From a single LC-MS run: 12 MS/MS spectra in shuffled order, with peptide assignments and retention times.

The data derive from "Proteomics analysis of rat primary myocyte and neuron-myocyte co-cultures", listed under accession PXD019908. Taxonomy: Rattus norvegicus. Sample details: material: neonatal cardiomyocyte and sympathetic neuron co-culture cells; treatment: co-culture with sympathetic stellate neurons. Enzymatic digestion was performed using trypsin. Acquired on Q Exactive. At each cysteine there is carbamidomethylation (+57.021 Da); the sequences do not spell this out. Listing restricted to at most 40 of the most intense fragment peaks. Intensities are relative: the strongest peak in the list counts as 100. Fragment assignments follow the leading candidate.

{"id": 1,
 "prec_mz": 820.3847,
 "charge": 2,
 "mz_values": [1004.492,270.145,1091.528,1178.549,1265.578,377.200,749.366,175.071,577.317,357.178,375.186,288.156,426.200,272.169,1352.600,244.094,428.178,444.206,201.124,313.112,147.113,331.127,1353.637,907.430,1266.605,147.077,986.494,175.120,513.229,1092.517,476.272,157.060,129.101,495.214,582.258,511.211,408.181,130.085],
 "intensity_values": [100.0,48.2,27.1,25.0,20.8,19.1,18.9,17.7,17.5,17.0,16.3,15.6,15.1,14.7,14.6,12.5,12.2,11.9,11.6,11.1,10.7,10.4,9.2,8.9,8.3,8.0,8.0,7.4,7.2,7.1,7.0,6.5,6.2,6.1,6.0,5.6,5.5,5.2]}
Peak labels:
129.10	y1-H2O
130.09	y1-NH3
147.08	a2
147.11	y1
157.06	b2-H2O
175.07	b2
201.12	int SL
244.09	int AGD
270.15	b3-H2O
288.16	b3
331.13	int SAGD
357.18	b4-H2O
375.19	b4
377.20	y3
428.18	int PSAGD
444.21	b5-H2O
476.27	y4
577.32	y5
749.37	y7
907.43	y9
986.49	y10-H2O
1004.49	y10
1091.53	y11
1178.55	y12
1265.58	y13
1352.60	y14
Shortlist:
#1 SSLSSSSPSAGDTVTEK, very high, 99%
tR = 41.0 min

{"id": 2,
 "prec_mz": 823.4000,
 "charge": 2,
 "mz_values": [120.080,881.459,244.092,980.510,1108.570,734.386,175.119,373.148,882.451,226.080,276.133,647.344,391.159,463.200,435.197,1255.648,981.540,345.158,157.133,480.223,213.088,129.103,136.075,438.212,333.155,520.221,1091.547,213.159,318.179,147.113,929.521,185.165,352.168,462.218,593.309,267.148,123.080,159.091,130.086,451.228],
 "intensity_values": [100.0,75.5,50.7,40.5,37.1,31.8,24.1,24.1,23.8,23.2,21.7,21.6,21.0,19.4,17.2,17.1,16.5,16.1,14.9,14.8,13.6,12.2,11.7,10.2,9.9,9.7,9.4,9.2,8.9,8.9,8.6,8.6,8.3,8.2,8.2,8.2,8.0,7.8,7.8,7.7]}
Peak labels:
120.08	immonium F
175.12	y1
226.08	b2-H2O
244.09	b2
276.13	int FQ
373.15	b3-H2O
391.16	b3
451.23	y3
520.22	b4-H2O
647.34	y5
734.39	y6
881.46	y7
980.51	y8
1091.55	y9-NH3
1108.57	y9
1255.65	y10
Shortlist:
#1 ENFFQVFSPVFER, very high, 99%
tR = 120.0 min

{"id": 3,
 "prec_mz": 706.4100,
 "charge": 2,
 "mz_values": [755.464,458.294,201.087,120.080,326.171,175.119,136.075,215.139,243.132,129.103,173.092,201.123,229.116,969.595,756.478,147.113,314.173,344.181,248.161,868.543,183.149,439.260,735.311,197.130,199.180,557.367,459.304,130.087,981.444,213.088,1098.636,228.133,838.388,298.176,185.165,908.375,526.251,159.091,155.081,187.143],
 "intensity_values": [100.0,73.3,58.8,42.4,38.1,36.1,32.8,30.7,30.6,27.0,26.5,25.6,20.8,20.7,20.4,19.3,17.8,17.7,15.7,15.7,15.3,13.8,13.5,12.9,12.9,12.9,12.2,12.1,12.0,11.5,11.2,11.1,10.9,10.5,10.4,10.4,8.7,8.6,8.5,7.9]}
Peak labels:
129.10	y1-H2O
130.09	y1-NH3
147.11	y1
173.09	a2
187.14	int TL-CO
197.13	int TL-H2O
201.09	b2
201.12	int SL
215.14	int TL
243.13	int EL
248.16	y2
298.18	int LPS
314.17	b3
326.17	int LET-H2O
344.18	int LET
458.29	y4
526.25	b5-H2O
755.46	y7
868.54	y8
969.60	y9
1098.64	y10
Shortlist:
#1 AELETLPSLPITK, high, 90%
tR = 89.7 min

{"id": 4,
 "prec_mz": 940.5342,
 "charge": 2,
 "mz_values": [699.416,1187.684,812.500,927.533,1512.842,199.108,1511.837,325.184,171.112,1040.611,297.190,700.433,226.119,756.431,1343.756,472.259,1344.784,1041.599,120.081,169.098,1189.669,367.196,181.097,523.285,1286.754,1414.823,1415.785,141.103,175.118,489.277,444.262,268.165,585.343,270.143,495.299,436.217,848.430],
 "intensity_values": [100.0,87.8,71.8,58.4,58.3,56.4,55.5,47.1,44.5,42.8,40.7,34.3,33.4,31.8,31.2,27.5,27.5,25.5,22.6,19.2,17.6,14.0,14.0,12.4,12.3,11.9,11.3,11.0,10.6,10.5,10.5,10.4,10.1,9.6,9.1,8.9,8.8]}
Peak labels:
120.08	immonium F
141.10	int AP-CO
169.10	int AP
171.11	b2
175.12	y1
181.10	int PT-H2O
199.11	int PT
226.12	int PAG
268.17	b3
270.14	int APT
367.20	int APTP
472.26	y4-NH3
489.28	y4
523.29	int PTPAGV
585.34	y5-NH3
699.42	y6
756.43	y14^2
812.50	y7
927.53	y8
1040.61	y9
1187.68	y10
1286.75	y11
1343.76	y12
1414.82	y13
1511.84	y14
1512.84	y14 iso1
Shortlist:
#1 VAPTPAGVFIDIPISNIR, very high, 99%
tR = 110.3 min

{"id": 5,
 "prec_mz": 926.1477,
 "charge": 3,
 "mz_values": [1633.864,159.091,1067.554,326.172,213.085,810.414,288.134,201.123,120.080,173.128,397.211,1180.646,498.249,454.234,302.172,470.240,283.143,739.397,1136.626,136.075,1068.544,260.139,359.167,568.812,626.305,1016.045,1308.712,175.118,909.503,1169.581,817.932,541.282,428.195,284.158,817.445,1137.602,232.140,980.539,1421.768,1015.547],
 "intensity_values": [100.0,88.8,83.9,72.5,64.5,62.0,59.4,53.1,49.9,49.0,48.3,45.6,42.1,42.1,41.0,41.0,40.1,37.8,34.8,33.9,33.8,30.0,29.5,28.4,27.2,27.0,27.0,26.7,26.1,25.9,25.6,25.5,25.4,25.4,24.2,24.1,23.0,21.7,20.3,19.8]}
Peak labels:
159.09	immonium W
173.13	a2
175.12	y1
201.12	b2
232.14	y2
260.14	int TW-CO
284.16	b3-H2O
288.13	int TW
302.17	b3
326.17	int PDL
397.21	int PDLA
454.23	int PDLQ
470.24	b4-H2O
498.25	y4
541.28	b5-H2O
626.31	y5
739.40	y6
810.41	y7
817.45	y15^2
909.50	y8
980.54	y9
1015.55	y19^2
1016.05	y19^2 iso1
1067.55	y10
1180.65	y11
1308.71	y12
1421.77	y13
1633.86	y15
Shortlist:
#1 SITWASTPDLAPDLQISAVALQHEGR, very high, 99%
tR = 103.0 min

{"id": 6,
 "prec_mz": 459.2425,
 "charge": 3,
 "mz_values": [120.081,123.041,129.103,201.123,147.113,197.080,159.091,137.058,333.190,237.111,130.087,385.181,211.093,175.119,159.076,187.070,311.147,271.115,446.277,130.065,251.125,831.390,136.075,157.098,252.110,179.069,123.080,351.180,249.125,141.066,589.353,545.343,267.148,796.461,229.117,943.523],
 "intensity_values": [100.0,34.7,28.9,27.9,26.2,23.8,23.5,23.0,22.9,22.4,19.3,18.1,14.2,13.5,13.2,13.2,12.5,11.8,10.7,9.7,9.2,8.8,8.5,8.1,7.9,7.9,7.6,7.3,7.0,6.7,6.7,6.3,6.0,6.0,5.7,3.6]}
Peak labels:
120.08	immonium F
129.10	a2
130.09	y1-NH3
147.11	y1
157.10	b2
159.08	int GE-CO
159.09	immonium W
187.07	int GE
252.11	int NH
333.19	y2
351.18	int NHV
446.28	y3
545.34	y4
796.46	y6
831.39	b7
943.52	y7
Shortlist:
#1 VGEFFNHVIWK, very high, 99%
tR = 88.2 min

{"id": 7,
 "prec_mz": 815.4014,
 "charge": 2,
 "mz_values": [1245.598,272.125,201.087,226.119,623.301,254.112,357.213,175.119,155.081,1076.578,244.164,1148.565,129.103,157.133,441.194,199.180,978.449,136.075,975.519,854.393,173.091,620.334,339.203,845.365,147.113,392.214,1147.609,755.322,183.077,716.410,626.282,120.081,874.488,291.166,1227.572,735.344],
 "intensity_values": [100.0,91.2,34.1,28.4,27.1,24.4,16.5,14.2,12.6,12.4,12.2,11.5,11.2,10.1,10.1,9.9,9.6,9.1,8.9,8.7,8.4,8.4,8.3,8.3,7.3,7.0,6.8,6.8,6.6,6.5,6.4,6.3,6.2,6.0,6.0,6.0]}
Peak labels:
129.10	y1-H2O
147.11	y1
155.08	int PG
173.09	a2
183.08	b2-H2O
201.09	b2
254.11	b3-H2O
272.13	b3
291.17	y3
339.20	int AIPG
392.21	y4
620.33	y6
623.30	y12^2
626.28	int PGLNED
735.34	y7
978.45	y9
1227.57	y12-H2O
1245.60	y12
Shortlist:
#1 EAAIPGLNEDEVTSGK, very high, 99%
tR = 68.6 min

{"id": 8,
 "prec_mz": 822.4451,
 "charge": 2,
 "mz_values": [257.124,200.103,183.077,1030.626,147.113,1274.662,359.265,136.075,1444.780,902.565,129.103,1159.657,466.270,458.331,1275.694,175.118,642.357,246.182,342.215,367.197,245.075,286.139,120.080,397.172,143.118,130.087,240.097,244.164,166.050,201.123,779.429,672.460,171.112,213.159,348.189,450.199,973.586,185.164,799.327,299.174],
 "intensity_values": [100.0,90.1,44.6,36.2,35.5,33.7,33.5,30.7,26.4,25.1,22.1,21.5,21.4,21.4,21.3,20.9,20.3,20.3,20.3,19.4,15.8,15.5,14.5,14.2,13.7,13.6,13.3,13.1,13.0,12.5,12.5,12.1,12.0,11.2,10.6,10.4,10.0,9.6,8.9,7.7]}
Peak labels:
129.10	y1-H2O
130.09	y1-NH3
143.12	int GL-CO
147.11	y1
171.11	int GL
183.08	b2-NH3
185.16	int LV-CO
200.10	b2
213.16	int LV
240.10	b3-NH3
245.08	int DE
246.18	y2
257.12	b3
286.14	int GLD
359.27	y3
458.33	y4
672.46	y6
902.57	y8
973.59	y9
1030.63	y10
1159.66	y11
1274.66	y12
1444.78	y14
Shortlist:
#1 AQGLDEGATETLVLVK, very high, 99%
tR = 82.4 min

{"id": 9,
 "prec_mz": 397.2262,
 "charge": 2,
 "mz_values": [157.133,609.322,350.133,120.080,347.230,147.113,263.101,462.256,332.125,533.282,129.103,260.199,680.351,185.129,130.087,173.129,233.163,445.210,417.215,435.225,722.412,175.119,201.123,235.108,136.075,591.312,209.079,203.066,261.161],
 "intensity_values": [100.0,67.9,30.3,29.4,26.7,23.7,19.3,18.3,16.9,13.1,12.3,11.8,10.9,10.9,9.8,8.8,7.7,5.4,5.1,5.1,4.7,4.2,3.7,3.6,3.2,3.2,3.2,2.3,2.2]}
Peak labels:
120.08	immonium F
129.10	y1-H2O
130.09	y1-NH3
147.11	y1
157.13	a2
173.13	int SL-CO
185.13	b2
201.12	int SL
203.07	int DS
233.16	int IF-CO
235.11	int FD-CO
260.20	y2
261.16	int IF
263.10	int FD
332.13	int FDS-H2O
347.23	y3
350.13	int FDS
462.26	y4
591.31	y5-H2O
609.32	y5
722.41	y6
Shortlist:
#1 AIFDSLK, very high, 99%
tR = 69.9 min

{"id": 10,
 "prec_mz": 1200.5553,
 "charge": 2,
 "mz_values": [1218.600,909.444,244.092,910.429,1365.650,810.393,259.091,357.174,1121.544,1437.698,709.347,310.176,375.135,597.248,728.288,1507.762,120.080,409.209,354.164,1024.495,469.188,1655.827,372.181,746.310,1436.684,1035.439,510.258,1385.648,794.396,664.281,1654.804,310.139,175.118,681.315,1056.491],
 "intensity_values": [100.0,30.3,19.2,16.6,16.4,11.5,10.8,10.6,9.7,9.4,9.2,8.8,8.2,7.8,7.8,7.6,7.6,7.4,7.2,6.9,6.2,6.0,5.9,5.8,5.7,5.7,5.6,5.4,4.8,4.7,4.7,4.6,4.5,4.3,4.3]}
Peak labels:
120.08	immonium F
244.09	int DQ
259.09	b2
310.14	int PPD
310.18	y2
354.16	b3-H2O
357.17	int IDQ
372.18	b3
375.14	int DQM
409.21	int PPDV
469.19	b4-H2O
597.25	b5-H2O
709.35	y6
728.29	b6-H2O
746.31	b6
810.39	y7
1024.50	y9
1035.44	b9
1121.54	y10
1218.60	y11
1365.65	y12
1436.68	y13
1437.70	y13 iso1
1507.76	y14
1654.80	y15
Shortlist:
#1 EEIDQMFAAFPPDVTGNLDYK, very high, 99%
tR = 110.1 min

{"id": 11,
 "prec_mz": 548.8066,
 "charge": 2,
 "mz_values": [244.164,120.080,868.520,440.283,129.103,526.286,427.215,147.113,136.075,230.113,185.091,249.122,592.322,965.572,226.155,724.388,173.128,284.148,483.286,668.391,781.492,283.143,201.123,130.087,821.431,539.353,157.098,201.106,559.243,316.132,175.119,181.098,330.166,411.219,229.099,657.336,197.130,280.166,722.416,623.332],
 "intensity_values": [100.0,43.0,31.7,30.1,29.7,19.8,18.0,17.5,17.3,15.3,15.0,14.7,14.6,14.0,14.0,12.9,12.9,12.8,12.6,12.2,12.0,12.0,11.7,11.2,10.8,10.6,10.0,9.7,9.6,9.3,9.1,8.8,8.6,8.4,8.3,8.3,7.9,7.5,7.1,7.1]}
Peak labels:
129.10	y1-H2O
130.09	y1-NH3
147.11	y1
157.10	int PS-CO
173.13	int SL-CO
185.09	int PS
197.13	int VP
201.11	a2
201.12	int SL
226.16	y2-H2O
229.10	b2
244.16	y2
316.13	b3
330.17	int SLE
427.22	int PSLE
440.28	y4
483.29	y9^2
526.29	int PSLEV
539.35	y5
657.34	b6
668.39	y6
781.49	y7
868.52	y8
965.57	y9
Shortlist:
#1 MPSLEVPVPK, very high, 99%
tR = 81.0 min

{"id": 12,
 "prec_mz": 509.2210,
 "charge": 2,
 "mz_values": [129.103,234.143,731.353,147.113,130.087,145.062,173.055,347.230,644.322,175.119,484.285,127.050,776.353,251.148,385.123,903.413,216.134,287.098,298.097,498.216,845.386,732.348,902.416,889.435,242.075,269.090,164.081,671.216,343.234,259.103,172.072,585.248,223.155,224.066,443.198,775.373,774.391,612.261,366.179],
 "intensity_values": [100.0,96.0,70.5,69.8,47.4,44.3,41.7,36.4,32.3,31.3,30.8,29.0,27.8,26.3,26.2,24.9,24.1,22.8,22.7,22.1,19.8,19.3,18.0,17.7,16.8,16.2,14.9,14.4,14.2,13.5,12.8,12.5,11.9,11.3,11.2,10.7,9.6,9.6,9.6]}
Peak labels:
129.10	y1-H2O
130.09	y1-NH3
145.06	a2
147.11	y1
172.07	int GN
173.06	b2
216.13	y2-H2O
223.16	int HL-CO
234.14	y2
251.15	int HL
259.10	a3
269.09	b3-H2O
287.10	b3
298.10	int CH
347.23	y3
366.18	y6^2
443.20	y8-NH3^2
484.29	y4
498.22	int SCHL
644.32	y5
671.22	b6
731.35	y6
845.39	y7
902.42	y8
Shortlist:
#1 DGNSCHLSK, high, 90%
tR = 21.5 min